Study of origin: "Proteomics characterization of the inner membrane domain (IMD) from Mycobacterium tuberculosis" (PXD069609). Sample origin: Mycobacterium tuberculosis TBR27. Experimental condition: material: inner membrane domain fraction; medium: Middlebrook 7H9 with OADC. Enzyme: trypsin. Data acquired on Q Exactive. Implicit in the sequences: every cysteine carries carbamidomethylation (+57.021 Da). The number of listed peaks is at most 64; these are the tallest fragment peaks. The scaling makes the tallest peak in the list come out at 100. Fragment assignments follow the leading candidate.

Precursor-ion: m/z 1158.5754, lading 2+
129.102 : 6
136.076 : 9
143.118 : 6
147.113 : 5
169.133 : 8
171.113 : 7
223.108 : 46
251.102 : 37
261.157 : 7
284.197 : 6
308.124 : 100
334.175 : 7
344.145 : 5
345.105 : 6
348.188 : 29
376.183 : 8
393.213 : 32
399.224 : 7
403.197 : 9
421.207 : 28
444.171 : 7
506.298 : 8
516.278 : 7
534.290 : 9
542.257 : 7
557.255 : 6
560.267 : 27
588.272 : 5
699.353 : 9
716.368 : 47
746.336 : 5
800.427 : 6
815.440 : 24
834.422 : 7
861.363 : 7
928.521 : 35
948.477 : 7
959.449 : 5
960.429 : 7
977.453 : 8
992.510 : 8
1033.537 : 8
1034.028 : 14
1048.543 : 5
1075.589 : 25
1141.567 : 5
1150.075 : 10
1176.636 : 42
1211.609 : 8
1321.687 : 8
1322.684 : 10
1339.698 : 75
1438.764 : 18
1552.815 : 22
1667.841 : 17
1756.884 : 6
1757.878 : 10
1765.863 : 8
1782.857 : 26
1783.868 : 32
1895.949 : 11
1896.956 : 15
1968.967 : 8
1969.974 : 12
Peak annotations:
- 308.124: b3
- 1339.698: y11
- 716.368: y6
- 223.108: a2
- 1176.636: y10
- 251.102: b2
- 928.521: y8
- 393.213: a4
- 1783.868: y15 13C
- 348.188: y3
- 421.207: b4
- 560.267: y5
- 1782.857: y15
- 1075.589: y9
- 815.440: y7
- 1552.815: y13
- 1438.764: y12
- 1667.841: y14
- 1896.956: y16 13C
- 1034.028: y18++ 13C
- 1969.974: b17 13C
- 1895.949: y16
- 1757.878: b15 13C
- 1322.684: y11-NH3
- 136.076: imm(Y)
- 534.290: b5
- 403.197: b4-H2O
- 977.453: b9
- 1033.537: y18++
- 1321.687: y11-H2O
- 506.298: a5
- 1968.967: b17
- 960.429: b9-NH3
- 948.477: y16++
- 861.363: b8-NH3
- 399.224: GLLD internal
- 171.113: GL internal
- 261.157: y2
- 542.257: y5-H2O
- 834.422: y14++
- 444.171: DDNV internal
- 334.175: YGL internal
- 516.278: b5-H2O
- 143.118: GL-CO internal
- 345.105: DDN internal
- 1756.884: b15
- 284.197: GLL internal
- 129.102: y1-H2O
- 147.113: y1
- 344.145: LDD internal
- 959.449: b9-H2O
- 746.336: b7-H2O
ID: SYGLLDDNVYTFLVRPDSNK [secure]
Modified residues: none | Formula: C104H158N26O34 | Monoisotopic mass: 2315.1434 Da | Precursor mass error: -3.1 ppm | Share of listed intensity explained: 91% | Backbone bonds with an ion: 17 of 19 | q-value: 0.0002 | Source protein: Large ribosomal subunit protein uL23 (rplW, P9WHB9) | Residues: 20-39 | Organism: Mycobacterium tuberculosis | Observed mass: 2315.136 Da